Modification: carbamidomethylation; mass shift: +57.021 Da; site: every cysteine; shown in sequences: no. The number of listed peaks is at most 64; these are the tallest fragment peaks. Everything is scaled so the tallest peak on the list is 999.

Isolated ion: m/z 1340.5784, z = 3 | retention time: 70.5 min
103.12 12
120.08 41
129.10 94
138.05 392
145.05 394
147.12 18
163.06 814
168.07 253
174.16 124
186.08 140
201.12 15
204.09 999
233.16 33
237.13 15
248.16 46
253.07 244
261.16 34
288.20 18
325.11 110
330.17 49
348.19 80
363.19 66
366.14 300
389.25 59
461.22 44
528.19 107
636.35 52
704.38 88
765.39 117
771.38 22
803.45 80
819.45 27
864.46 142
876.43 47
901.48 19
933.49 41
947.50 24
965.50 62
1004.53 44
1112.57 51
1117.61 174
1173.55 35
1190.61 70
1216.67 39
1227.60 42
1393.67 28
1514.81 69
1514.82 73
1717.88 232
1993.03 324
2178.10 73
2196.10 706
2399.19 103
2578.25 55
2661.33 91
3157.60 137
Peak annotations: [(248.16, "y(2)"), (363.19, "y(3)"), (704.38, "y(6)"), (803.45, "y(7)"), (1117.61, "y(10)"), (1216.67, "y(11)"), (1514.81, "y(14)"), (261.16, "b(2)"), (348.19, "b(3)"), (876.43, "b(8)"), (129.10, "y(1)-H2O"), (461.22, "b(4)-H2O"), (1173.55, "b(11)-NH3"), (233.16, "a(2)"), (138.05, "ox HexNAc fragment"), (168.07, "ox HexNAc-2H2O"), (186.08, "ox HexNAc-H2O"), (204.09, "ox HexNAc"), (366.14, "ox HexHexNAc"), (528.19, "ox Hex2HexNAc"), (1993.03, "Y0"), (2196.10, "Y1"), (2399.19, "Y2"), (201.12, "internal IS"), (120.08, "Imm-F")]
Assignment: FISMPSN(HexNAc2Hex10)VSNIVDLLDTK (prob. 90%)
Theoretical neutral mass: 4018.7108 Da; Matched intensity: 57%; Stretches of unproven order: F1-I2, P5-N7, S9-I11, D13-L15, T17-K18

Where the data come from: Digested with trypsin.